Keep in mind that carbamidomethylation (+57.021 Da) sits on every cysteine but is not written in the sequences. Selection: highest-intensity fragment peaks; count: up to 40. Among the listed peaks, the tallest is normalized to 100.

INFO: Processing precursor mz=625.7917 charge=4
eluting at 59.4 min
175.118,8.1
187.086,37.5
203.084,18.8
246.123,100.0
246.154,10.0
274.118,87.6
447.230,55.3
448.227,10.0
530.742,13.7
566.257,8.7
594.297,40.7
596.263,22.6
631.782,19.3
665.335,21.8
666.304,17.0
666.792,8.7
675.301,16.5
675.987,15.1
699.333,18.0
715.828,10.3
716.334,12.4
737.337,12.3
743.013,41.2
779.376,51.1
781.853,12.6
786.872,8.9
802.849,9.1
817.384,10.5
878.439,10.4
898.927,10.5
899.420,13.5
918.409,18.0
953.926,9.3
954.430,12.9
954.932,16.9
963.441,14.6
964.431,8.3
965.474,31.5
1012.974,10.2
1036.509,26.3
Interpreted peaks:
- y1, 175.118
- y2, 246.154
- y4, 447.230
- y5, 594.297
- y6, 665.335
- y7, 779.376
- y8, 878.439
- y9, 965.474
- y10, 1036.509
- y15++, 786.872
- y17++, 898.927
- y18++, 963.441
- y19++, 1012.974
- y20+++, 699.333
- y21+++, 743.013
- b2, 274.118
- b17++, 918.409
- b18++, 953.926
- y18-H2O++, 954.430
- y18-NH3++, 954.932
- b15-H2O++, 802.849
- a2, 246.123
- internal-MA, 203.084
Best match: SWMAVESHAAEHQASVNAFSNAR, probability 0.99
Chemical formula: C106H158N34O35S
Mass error: +1.1 ppm
Explained intensity: 72%
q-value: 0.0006
Protein match: (thale cress) hypothetical protein (AXX17_At5g56720, A0A178UDG0)
Species: Arabidopsis thaliana
Measured neutral mass: 2499.138 Da
Residues the ladder does not order: S1-W2, S7-H8, A9-Q13, S20-N21

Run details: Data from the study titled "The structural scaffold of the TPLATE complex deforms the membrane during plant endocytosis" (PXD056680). Sample species: Arabidopsis thaliana. The digest was prepared with trypsin.